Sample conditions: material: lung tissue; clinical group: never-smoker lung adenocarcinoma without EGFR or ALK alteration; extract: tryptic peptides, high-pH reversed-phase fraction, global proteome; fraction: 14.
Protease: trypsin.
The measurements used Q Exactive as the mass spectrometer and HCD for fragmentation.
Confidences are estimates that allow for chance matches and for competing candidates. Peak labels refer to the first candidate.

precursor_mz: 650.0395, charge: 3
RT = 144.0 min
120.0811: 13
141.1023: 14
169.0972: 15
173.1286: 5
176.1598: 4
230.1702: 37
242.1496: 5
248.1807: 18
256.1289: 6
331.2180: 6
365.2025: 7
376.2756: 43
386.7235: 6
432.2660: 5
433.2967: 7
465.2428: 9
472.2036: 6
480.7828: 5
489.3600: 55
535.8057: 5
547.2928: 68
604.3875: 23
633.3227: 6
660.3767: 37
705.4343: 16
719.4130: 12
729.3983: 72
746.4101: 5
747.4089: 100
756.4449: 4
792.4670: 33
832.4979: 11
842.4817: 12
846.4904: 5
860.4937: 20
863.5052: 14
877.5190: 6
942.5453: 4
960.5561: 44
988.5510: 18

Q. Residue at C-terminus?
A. K = lysine.

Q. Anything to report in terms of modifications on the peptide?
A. Yes, the following: a TMT 6/10/11-plex tag on the N-terminus and a TMT 6/10/11-plex tag on K14.

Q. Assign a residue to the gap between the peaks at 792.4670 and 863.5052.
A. The step is 71.0382; alanine (A) has residue mass 71.0371 and matches it.

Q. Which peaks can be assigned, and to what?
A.
376.2756	y(1)
489.3600	y(2)
604.3875	y(3)
705.4343	y(4)
792.4670	y(5)
863.5052	y(6)
960.5561	y(7)
480.7828	y(7)++
331.2180	b(1)
432.2660	b(2)
547.2928	b(3)
660.3767	b(4)
747.4089	b(5)
860.4937	b(6)
988.5510	b(7)
942.5453	y(7)-H2O
535.8057	y(8)-H2O++
729.3983	b(5)-H2O
842.4817	b(6)-H2O
719.4130	a(5)
832.4979	a(6)
141.1023	internal PA-CO
169.0972	internal PA
242.1496	internal IQ
256.1289	internal PAS
472.2036	internal PASTD
230.1702	whole tag

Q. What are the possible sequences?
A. [+229.1629]-TTDLSIQPASTDLK[+229.1629], 99%

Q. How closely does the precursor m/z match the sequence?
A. Computed m/z 650.0383, giving +1.9 ppm error.

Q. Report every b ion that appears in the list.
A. b1, b2, b3, b4, b5, b6 and b7.